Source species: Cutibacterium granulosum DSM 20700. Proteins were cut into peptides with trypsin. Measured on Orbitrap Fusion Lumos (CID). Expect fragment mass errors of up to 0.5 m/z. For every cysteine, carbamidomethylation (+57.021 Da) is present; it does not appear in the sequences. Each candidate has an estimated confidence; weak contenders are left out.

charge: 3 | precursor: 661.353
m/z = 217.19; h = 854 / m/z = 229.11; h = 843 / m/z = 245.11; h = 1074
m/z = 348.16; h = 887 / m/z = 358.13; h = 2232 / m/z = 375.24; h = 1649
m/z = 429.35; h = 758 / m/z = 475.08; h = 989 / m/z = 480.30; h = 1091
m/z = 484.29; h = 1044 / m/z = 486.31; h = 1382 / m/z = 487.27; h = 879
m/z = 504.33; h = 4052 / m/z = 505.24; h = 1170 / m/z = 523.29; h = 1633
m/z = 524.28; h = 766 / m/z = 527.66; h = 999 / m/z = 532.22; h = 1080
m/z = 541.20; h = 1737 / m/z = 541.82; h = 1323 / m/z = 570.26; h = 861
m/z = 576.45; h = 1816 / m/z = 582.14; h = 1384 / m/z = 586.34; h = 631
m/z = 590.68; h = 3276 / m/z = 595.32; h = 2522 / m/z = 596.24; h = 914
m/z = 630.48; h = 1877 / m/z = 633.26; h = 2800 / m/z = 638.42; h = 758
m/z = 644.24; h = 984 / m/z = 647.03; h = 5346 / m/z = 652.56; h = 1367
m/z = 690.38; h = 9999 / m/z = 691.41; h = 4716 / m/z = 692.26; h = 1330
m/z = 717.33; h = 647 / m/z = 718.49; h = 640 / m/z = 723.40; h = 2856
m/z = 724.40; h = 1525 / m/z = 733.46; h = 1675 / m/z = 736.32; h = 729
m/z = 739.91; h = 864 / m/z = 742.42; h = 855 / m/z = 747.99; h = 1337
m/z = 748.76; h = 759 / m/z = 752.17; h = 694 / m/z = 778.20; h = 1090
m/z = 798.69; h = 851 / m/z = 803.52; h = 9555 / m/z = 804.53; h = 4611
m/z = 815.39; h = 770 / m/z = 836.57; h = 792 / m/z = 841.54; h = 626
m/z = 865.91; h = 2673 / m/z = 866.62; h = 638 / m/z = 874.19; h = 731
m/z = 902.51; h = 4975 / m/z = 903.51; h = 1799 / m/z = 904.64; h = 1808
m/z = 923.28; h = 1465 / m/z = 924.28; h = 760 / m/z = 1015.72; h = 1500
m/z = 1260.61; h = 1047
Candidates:
1) HDLNDKPFLVIWEVTR: 99%
Modified residues: none; Formula: C92H140N24O25; Bonds covered: 12 of 15; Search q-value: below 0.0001
Fragment ions: 348.16 = b3-H2O | 375.24 = y3 | 480.30 = b4 | 484.29 = b8^2 | 486.31 = y4-H2O | 504.33 = y4 | 505.24 = y4 13C | 541.20 = b9^2 | 590.68 = b10^2 | 595.32 = b5 | 596.24 = b5 13C | 630.48 = y10^2 | 647.03 = b11^2 | 690.38 = y5 | 691.41 = y5 13C | 723.40 = b6 | 724.40 = b6 13C | 739.91 = b12^2 | 752.17 = y12^2 | 803.52 = y6 | 865.91 = y14^2 | 902.51 = y7 | 903.51 = y7 13C | 904.64 = b15^2 | 923.28 = y15^2 | 1015.72 = y8